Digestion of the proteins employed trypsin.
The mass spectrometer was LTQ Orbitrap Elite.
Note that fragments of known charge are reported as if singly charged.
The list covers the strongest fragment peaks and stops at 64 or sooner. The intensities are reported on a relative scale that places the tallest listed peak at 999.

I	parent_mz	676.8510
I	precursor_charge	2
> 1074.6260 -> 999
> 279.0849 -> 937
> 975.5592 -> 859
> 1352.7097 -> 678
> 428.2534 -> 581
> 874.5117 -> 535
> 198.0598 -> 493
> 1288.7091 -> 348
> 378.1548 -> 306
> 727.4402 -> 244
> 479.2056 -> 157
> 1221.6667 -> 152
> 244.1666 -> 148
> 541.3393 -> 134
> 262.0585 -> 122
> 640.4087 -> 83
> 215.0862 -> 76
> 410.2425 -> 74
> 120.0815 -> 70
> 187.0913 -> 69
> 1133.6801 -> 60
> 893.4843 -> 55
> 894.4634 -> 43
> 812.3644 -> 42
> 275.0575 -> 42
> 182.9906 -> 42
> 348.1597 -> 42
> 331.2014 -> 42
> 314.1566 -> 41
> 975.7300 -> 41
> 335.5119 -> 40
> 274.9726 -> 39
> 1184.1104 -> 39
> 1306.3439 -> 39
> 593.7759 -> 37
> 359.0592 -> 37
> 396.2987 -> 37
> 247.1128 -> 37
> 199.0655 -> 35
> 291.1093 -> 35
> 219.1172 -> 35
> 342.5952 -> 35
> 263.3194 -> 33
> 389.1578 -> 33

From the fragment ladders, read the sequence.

Precursor m/z 676.8510 at 2+ works out to 1351.687 Da neutral mass.

y ladder, starting at 19.018 for water plus a proton, read from the C-terminus:
y2 244.1666: +225.1488 = a gap that could be K + P
y3 331.2014: +87.0348 = S
y4 428.2534: +97.0520 = P
y5 541.3393: +113.0859 = L/I
y6 640.4087: +99.0694 = V
y7 727.4402: +87.0315 = S
y8 874.5117: +147.0715 = F
y9 975.5592: +101.0475 = T
y10 1074.6260: +99.0668 = V
y11 1221.6667: +147.0407 = M(+15.99)
Beyond the last y ion, up to the whole peptide (MH+): 131.03 = M

b series, read from the N-terminus, starting from a proton (1.007):
b2 279.0849: +278.0776 = a gap that could be D + Y, or M + M(+15.99)
b3 378.1548: +99.0699 = V
b4 479.2056: +101.0508 = T

Combined: MM[+15.9949]VTFSVLPS<gap 225.1488>. These steps give only the mass of each gap. Read L as L or I.

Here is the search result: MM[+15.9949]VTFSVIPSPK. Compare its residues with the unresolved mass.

The gap of 225.1488 is PK, calculated 225.148.
Total: 1351.688 Da calculated, 1351.687 Da from the precursor.

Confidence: fairly high
Peak identities:
120.0815  F immonium
215.0862  b2-CH4SO
219.1172  int M[+15.9949]V-CO
244.1666  y2
247.1128  int M[+15.9949]V
279.0849  b2
314.1566  b3-CH4SO
331.2014  y3
348.1597  int M[+15.9949]VT
378.1548  b3
410.2425  y4-H2O
428.2534  y4
479.2056  b4
541.3393  y5
640.4087  y6
727.4402  y7
874.5117  y8
975.5592  y9
1074.6260  y10
1221.6667  y11
1352.7097  precursor